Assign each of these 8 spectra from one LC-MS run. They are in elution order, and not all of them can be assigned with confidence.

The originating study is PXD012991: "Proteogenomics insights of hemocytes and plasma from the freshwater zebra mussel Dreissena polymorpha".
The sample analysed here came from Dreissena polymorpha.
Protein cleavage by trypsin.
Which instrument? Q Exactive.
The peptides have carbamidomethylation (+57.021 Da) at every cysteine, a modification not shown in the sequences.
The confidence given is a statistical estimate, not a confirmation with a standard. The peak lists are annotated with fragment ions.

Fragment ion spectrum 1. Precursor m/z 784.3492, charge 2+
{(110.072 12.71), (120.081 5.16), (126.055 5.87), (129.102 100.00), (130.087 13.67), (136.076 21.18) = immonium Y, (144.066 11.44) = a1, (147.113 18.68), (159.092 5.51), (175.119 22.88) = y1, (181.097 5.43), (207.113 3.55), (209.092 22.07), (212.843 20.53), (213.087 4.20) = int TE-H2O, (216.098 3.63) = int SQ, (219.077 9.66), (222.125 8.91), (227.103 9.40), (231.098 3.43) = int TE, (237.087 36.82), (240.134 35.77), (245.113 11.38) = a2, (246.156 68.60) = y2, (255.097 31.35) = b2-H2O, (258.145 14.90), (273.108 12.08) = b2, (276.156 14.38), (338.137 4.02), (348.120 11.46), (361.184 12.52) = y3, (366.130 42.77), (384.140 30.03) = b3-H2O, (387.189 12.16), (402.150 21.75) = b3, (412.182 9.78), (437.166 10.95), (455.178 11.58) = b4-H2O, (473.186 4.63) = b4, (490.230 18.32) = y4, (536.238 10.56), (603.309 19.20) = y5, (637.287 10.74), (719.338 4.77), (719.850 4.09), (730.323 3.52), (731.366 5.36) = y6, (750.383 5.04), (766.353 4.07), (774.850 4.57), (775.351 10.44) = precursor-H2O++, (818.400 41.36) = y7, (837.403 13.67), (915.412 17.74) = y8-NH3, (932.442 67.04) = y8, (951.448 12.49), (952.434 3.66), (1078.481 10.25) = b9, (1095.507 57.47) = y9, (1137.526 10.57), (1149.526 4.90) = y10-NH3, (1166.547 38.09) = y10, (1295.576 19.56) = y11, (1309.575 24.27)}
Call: [Acetyl]-ETEAYNSQIEDAR (moderate)

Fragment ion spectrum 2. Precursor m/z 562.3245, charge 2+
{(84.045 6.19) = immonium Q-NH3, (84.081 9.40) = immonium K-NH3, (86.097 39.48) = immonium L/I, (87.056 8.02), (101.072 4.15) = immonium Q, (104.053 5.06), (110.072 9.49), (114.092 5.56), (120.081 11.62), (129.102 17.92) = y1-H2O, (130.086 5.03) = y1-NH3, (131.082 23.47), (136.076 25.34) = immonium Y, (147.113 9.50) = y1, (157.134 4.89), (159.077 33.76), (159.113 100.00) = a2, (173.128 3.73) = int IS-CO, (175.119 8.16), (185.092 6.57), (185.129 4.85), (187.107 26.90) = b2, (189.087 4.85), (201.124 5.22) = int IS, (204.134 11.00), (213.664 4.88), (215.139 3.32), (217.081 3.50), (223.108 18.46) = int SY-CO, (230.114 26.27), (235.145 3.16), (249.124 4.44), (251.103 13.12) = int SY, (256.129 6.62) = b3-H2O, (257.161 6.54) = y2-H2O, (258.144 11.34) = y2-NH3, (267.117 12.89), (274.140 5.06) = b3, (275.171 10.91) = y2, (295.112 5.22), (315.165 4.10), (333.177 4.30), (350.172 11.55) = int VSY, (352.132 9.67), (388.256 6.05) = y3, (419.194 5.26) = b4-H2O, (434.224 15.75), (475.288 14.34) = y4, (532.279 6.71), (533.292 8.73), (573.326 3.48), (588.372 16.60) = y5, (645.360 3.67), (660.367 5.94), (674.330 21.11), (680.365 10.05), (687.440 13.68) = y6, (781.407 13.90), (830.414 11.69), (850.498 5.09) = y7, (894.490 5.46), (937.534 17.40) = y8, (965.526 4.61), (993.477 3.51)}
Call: SVSYVISIQK (very high)

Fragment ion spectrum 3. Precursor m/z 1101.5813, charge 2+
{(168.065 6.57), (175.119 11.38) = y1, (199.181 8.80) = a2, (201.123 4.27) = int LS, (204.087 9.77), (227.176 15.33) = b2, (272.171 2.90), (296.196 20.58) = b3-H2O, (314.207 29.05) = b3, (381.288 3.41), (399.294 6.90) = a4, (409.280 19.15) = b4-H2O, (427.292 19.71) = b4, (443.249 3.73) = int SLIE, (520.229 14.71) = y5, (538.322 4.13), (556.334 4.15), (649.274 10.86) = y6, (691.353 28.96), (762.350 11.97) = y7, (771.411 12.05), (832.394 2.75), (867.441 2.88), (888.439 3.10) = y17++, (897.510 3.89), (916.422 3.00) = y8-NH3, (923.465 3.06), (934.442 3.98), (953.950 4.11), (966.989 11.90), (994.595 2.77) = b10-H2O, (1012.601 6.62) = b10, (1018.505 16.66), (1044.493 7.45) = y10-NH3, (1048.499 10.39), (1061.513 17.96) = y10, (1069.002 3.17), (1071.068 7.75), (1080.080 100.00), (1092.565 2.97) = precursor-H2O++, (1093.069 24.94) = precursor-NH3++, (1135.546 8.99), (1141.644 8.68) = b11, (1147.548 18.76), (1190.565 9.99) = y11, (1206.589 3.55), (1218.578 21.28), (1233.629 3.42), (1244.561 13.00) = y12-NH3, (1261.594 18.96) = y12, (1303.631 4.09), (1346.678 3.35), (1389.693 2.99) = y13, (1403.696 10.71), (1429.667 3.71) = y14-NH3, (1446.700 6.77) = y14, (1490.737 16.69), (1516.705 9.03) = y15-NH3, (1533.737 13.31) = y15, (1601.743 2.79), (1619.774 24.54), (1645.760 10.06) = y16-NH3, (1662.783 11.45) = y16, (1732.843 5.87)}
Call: ILSLIESGKAEGAK[Carbamyl]LECGGAR (high)

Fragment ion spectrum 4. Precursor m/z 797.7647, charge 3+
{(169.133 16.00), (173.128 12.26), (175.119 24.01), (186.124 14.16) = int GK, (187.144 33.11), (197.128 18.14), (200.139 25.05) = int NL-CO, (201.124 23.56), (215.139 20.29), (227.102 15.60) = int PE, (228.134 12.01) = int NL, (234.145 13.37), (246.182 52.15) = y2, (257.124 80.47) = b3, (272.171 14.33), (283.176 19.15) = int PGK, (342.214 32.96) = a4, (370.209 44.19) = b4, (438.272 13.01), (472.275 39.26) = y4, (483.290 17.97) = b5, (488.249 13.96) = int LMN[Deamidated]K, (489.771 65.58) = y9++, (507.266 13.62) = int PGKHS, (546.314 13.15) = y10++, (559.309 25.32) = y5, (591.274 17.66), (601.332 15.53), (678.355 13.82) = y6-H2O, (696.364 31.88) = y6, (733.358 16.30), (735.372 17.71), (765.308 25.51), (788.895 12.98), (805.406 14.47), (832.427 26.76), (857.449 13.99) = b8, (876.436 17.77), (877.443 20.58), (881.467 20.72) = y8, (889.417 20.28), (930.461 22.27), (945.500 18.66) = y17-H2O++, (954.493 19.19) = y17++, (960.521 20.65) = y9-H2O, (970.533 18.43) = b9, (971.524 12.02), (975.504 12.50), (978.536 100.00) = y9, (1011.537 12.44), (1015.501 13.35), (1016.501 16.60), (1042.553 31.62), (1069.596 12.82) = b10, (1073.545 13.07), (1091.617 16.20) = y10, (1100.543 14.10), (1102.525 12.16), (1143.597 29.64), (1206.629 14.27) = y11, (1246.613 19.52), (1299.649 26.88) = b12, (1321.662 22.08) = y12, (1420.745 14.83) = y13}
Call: AANLLMN[Deamidated]KLVDDLPGKHSPEVK via the M+1 peak (high)

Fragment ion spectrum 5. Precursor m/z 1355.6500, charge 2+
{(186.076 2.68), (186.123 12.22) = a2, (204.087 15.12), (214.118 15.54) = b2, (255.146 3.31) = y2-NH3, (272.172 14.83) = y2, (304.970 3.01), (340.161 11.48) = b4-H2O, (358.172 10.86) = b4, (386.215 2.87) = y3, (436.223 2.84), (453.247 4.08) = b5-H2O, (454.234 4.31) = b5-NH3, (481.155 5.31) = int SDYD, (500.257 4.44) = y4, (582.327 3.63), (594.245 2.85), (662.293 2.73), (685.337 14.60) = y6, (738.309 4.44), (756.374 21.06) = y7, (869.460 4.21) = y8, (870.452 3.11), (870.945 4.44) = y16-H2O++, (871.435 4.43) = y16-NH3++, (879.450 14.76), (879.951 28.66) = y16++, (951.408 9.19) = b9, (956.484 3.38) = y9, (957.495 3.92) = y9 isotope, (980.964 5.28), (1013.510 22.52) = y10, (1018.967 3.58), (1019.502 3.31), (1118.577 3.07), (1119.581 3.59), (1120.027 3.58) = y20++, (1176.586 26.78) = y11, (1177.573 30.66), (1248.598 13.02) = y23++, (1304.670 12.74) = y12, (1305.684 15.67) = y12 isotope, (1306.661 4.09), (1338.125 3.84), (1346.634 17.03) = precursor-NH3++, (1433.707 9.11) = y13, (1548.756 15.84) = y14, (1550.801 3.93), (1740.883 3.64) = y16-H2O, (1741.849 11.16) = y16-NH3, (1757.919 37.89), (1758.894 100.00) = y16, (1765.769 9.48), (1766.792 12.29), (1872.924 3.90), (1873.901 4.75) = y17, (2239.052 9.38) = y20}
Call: NVGSISDYDPLN[Deamidated]EKYGSIAGQNNPR via the M+1 peak (high)

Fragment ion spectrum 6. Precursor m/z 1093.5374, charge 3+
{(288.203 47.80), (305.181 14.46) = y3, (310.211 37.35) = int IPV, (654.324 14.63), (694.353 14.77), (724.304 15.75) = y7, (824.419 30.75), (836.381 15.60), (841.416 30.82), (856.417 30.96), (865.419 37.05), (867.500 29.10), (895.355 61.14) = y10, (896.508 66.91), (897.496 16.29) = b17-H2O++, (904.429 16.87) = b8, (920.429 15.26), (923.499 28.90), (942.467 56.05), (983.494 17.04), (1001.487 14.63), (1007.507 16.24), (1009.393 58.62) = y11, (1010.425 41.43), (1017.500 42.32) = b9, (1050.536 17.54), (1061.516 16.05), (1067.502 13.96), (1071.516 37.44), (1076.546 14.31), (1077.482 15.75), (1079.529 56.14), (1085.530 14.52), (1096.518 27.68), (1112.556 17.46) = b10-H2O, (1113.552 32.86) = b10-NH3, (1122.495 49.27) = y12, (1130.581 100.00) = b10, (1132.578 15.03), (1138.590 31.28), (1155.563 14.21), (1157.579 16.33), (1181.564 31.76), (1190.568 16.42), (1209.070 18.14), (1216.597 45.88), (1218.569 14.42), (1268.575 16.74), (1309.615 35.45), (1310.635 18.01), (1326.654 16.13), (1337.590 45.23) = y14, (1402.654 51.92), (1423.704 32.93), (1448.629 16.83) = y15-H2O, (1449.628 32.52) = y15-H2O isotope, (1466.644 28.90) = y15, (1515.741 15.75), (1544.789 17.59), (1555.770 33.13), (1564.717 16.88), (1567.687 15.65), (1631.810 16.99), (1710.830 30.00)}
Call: FSPNKESNLIPVLATTVQ[Deamidated]SQLNGGGGSCDASK via the M+1 peak (low); else FSPNKESNLIPVLATTVQSQLNGGGGSCDASK via the M+2 peak (very low)

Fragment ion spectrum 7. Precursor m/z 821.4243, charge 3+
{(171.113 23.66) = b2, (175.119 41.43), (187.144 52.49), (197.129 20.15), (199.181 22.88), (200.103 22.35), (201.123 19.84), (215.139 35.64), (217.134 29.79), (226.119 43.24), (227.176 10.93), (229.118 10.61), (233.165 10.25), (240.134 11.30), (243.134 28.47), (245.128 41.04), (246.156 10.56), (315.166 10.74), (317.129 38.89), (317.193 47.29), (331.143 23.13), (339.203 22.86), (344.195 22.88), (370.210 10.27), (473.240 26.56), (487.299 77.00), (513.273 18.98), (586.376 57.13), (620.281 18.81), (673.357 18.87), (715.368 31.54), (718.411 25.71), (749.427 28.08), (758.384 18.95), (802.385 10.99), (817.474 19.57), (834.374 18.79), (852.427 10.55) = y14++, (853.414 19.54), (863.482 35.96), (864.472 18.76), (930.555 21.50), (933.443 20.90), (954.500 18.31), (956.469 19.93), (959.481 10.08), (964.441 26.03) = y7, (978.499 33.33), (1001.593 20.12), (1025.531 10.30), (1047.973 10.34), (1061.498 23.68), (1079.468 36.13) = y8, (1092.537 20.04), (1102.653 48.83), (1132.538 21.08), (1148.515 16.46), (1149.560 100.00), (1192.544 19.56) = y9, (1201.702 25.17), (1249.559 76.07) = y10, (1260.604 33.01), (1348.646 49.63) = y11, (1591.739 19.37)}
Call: LGNPFVEIEIVGLDCDNNKWK via the M+2 peak (moderate); else LGN[Deamidated]PFVEIEIVGLDCDNNKWK via the M+1 peak (very low)

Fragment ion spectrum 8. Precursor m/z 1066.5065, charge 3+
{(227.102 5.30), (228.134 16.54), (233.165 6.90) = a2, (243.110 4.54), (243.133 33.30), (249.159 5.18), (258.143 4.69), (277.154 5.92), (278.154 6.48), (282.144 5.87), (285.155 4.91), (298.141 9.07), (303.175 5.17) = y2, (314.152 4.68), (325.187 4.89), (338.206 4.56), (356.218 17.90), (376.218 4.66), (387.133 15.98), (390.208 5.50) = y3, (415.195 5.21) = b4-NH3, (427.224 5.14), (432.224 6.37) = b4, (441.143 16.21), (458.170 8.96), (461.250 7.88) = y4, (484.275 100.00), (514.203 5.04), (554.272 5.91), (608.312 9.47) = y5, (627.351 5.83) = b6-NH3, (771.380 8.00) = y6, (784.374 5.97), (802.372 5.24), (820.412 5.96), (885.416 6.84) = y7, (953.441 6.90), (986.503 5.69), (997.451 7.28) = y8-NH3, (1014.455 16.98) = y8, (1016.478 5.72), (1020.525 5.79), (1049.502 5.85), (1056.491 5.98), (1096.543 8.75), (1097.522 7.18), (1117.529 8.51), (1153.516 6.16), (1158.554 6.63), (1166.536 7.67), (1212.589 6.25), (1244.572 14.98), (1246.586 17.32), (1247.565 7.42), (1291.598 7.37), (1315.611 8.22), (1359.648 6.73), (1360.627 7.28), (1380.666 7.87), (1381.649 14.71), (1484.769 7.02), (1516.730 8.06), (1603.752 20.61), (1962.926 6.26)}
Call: FLGNLVLNLWDCGGQEAFM[Oxidation]ENYFASQR via the M+2 peak (moderate); else FLGNLVLN[Deamidated]LWDCGGQEAFM[Oxidation]ENYFASQR via the M+1 peak (very low)